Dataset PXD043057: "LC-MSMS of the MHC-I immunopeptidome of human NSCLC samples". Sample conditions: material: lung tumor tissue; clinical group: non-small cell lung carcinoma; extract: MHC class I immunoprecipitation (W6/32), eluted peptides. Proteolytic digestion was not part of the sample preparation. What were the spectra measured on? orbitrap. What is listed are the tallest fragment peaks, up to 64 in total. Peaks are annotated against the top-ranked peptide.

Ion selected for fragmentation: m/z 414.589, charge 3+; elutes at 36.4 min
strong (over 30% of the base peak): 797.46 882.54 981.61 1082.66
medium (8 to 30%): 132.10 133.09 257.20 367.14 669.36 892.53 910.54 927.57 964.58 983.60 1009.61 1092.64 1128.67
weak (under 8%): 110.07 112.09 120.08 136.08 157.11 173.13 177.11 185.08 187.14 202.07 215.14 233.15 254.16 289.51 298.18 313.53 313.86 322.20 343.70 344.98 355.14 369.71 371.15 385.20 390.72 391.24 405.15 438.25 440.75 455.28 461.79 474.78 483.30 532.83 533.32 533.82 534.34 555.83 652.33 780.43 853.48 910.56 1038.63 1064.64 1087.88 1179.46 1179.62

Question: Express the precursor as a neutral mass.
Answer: 1240.745 Da [(m/z − 1.00728) × 3].

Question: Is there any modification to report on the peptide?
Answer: No modifications to list.

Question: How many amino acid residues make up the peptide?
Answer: A total of 10 residues.

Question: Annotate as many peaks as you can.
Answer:
981.61 a8
882.54 a7
797.46 b6
910.54 b7
1092.64 b9-H2O
132.10 y1
669.36 b5
1009.61 b8
892.53 b7-H2O
233.15 y2
254.16 b2
555.83 b9(2+)
652.33 b5-NH3
215.14 y2-H2O
385.20 b3
780.43 b6-NH3
390.72 b6-NH3(2+)
112.09 imm. R-NH3

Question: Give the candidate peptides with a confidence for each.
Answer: RPMQRKLVTL
Reliability: 0.99